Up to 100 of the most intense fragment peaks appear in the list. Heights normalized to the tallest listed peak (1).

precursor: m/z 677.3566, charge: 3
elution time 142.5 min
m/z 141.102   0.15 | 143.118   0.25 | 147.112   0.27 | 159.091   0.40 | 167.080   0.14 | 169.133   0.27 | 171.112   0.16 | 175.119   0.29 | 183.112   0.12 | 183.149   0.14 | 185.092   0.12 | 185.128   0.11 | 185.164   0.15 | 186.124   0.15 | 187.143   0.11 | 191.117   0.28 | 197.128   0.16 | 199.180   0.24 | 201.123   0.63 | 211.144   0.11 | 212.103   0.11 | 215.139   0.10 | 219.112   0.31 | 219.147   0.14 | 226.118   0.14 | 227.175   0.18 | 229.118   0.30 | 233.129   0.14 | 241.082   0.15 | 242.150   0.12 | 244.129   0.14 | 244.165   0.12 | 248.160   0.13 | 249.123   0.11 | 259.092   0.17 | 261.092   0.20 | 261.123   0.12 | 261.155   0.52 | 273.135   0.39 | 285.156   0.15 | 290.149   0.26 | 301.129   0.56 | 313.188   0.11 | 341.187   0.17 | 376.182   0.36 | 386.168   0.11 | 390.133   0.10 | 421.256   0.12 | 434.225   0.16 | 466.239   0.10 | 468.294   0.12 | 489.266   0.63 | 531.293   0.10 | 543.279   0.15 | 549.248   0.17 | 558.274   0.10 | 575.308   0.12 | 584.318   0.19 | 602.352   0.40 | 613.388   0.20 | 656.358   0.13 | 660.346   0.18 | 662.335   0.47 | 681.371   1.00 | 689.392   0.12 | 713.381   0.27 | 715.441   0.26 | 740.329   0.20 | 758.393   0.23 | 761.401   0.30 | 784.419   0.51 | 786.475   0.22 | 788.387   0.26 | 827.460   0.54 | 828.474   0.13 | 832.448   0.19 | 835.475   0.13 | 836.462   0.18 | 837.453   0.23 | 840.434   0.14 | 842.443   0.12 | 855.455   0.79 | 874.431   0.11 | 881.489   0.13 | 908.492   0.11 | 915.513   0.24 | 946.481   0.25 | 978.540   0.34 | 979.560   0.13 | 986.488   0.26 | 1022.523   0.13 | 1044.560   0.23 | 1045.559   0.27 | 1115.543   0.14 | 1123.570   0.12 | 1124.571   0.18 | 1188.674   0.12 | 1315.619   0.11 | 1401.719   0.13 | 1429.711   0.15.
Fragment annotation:
147.11	y1
261.16	y2
376.18	y3
489.27	y4
602.35	y5
715.44	y6
786.48	y7
915.51	y8
1044.56	y9
543.28	b4
656.36	b5
713.38	b6
784.42	b7
855.46	b8
986.49	b9
1115.54	b10
558.27	b10 2+
1315.62	b12
244.13	y2-NH3
141.10	b2-H2O 2+
837.45	b8-H2O
827.46	a8
242.15	internal LGA
313.19	internal LGAA
390.13	internal MEE
1045.56	y9 iso1
Match: K(+57.02)IEDLGAAMEEALILDNK [80%]; else (+57.02)-KIEDLGAAMEEALILDNK [10%]
Same sequence; the site is what is uncertain.
Protein match: Spectrin alpha chain, non-erythrocytic 1 (Sptan1, P16546) | Residues: 2264-2281 | Organism: Mus musculus

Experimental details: Species: Mus musculus. Sample conditions: genotype: wild type. The sample was digested using trypsin. Setup: Q Exactive Plus, HCD.